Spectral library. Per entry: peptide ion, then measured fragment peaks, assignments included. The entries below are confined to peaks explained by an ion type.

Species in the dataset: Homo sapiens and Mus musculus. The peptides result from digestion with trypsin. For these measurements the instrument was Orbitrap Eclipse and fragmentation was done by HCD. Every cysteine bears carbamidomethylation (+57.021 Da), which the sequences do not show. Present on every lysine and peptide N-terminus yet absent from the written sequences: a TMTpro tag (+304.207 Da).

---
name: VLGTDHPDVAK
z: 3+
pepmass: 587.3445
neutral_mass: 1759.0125
mzs: [790.463, 451.320, 522.357, 404.283, 833.505, 213.087, 305.215, 621.426, 736.452, 570.305, 517.367, 376.288, 312.155, 574.388, 899.526, 927.521, 185.092, 464.265, 675.436, 505.331, 772.452, 235.119]
intensities: [100, 68, 56, 47, 41, 40, 36, 32, 27, 24, 22, 15, 14, 12, 11, 11, 11, 11, 10, 6, 5, 5]
label: ["b5", "y1", "y2", "b1", "y5", "PD internal", "whole tag", "y3", "y4", "b8++", "b2", "a1", "PDV internal", "b3", "a6", "b6", "PD-CO internal", "b6++", "b4", "y2-NH3", "b5-H2O", "HP internal"]
Certainty: confident